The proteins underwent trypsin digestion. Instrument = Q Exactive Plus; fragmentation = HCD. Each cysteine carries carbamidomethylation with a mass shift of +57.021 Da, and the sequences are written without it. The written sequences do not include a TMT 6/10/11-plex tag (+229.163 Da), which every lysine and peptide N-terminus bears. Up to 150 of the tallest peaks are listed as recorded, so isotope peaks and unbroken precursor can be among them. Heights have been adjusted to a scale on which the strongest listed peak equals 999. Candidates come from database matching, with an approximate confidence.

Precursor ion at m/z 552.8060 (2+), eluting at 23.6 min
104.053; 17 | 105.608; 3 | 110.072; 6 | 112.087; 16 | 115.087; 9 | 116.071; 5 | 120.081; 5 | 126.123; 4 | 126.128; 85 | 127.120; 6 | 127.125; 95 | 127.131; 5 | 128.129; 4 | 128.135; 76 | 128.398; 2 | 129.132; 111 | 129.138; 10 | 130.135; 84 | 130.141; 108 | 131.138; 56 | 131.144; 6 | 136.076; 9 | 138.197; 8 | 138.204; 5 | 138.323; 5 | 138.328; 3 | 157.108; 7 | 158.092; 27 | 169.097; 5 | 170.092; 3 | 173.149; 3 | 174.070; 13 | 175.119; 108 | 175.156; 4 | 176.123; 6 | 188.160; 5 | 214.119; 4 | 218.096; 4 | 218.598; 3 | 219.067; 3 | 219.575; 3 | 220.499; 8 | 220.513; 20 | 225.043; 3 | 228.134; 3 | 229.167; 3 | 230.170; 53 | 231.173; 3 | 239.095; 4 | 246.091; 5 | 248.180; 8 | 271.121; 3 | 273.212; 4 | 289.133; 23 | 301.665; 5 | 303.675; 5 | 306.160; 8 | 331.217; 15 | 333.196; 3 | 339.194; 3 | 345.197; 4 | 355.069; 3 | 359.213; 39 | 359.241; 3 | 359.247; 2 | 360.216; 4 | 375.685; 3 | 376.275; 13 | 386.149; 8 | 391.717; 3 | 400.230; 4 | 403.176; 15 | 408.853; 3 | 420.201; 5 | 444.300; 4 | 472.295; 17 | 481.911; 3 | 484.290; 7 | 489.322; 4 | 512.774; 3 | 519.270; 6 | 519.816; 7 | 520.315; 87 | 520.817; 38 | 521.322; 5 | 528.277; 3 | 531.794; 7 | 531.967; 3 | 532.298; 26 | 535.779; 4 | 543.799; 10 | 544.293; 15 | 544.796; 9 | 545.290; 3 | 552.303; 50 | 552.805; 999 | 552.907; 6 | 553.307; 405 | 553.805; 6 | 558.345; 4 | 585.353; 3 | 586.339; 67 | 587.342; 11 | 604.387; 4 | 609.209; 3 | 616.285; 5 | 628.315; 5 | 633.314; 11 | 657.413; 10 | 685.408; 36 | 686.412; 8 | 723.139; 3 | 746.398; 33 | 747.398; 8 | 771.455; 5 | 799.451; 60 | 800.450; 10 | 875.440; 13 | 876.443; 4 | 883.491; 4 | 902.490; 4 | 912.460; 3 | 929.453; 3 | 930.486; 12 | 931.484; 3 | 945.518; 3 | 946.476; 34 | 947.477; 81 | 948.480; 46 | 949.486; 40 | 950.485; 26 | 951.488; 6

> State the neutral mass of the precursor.
1103.597 Da, from (m/z − 1.00728) × 2.

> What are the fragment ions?
imm. M = 104.053, imm. R-NH3 = 112.087, reporter = 126.123, reporter = 126.128, reporter = 127.120, reporter = 127.125, reporter = 127.131, reporter = 128.129, reporter = 128.135, reporter = 129.132, reporter = 129.138, reporter = 130.135, reporter = 130.141, reporter = 131.138, reporter = 131.144, y1-H2O = 157.108, y1-NH3 = 158.092, y1 = 175.119, y1 M+1 = 176.123, int(NV) = 214.119, int(NM-CO) = 218.096, int(LN) = 228.134, tag ion = 230.170, tag ion M+1 = 231.173, int(NM) = 246.091, y2-NH3 = 289.133, y2 = 306.160, a1 = 331.217, b1 = 359.213, b1 M+1 = 360.216, y3-NH3 = 403.176, y3 = 420.201, a2 = 444.300, b2 = 472.295, y4 = 519.270, precursor-H2O++ = 543.799, precursor-NH3++ = 544.293, precursor-NH3++ M+1 = 544.796, precursor++ = 552.805, precursor++ M+1 = 553.307, precursor++ M+2 = 553.805, a3 = 558.345, b3 = 586.339, b3 M+1 = 587.342, y5-NH3 = 616.285, y5 = 633.314, a4 = 657.413, b4 = 685.408, b4 M+1 = 686.412, y6 = 746.398, y6 M+1 = 747.398, a5 = 771.455, b5 = 799.451, b5 M+1 = 800.450, b6 = 930.486, b6 M+1 = 931.484

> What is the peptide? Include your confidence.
{"ELNVNMR": "near certain, 99%"}

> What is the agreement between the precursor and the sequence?
Taking 552.8053 as the calculated m/z, the error equals +1.3 ppm.

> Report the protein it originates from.
Anti-sigma factor antagonist (E8L03_17965, A0ABX6NM39), residues 84 to 90 (shared; other genes: 1).

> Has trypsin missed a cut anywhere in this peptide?
No missed sites.